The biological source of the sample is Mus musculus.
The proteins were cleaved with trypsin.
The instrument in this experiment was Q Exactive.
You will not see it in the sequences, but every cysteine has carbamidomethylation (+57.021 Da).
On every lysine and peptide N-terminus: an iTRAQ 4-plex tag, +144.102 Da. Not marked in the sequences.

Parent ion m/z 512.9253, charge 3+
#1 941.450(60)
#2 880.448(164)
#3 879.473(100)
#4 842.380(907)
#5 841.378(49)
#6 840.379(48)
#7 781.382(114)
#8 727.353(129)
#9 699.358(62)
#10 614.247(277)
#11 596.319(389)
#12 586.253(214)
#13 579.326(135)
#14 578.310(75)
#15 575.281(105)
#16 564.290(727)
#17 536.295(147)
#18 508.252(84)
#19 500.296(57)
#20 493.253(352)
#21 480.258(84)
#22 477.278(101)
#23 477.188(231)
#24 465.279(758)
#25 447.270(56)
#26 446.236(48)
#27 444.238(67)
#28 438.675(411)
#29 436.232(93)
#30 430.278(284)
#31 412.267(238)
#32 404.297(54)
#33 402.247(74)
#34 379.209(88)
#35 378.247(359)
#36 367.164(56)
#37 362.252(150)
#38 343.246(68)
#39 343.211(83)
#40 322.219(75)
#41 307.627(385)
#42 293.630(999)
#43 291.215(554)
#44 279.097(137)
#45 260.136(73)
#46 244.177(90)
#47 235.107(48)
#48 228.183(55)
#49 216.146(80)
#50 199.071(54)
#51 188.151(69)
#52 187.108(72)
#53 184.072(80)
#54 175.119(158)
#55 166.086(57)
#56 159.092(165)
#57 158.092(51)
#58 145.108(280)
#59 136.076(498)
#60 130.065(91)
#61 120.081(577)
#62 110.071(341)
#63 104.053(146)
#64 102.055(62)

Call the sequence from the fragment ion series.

Since the precursor at m/z 512.9253 has charge 3+, its neutral mass is 1535.754 Da.

From a start of water plus a proton (19.018), the y ions read from the C-terminal end:
y1 291.215: +272.197 = K(+144.10)
y2 378.247: +87.032 = S
y3 465.279: +87.032 = S
y4 596.319: +131.040 = M
Subtract the last y ion from the whole peptide (MH+): 940.44 = residues left unassigned

b-ion series, N-terminus onward, starting at 1.007 (a proton):
b1 216.146: +215.139 = A with the terminal +144.10
b2 379.209: +163.063 = Y
b3 436.232: +57.023 = G
b4 493.253: +57.021 = G
b5 564.290: +71.037 = A
b6 727.353: +163.063 = Y
b7 842.380: +115.027 = D
b8 941.450: +99.070 = V

The matched peptide reads AYGGAYDVMSSK and has a calculated mass of 1535.753 Da.

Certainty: 99%
What each peak is: 104.053 imm(M) | 136.076 imm(Y) | 145.108 intact tag | 188.151 a1 | 216.146 b1 | 235.107 internal AY | 279.097 internal YD | 291.215 y1 | 378.247 y2 | 379.209 b2 | 436.232 b3 | 447.270 y3-H2O | 465.279 y3 | 493.253 b4 | 536.295 a5 | 564.290 b5 | 578.310 y4-H2O | 596.319 y4 | 699.358 a6 | 727.353 b6 | 842.380 b7 | 941.450 b8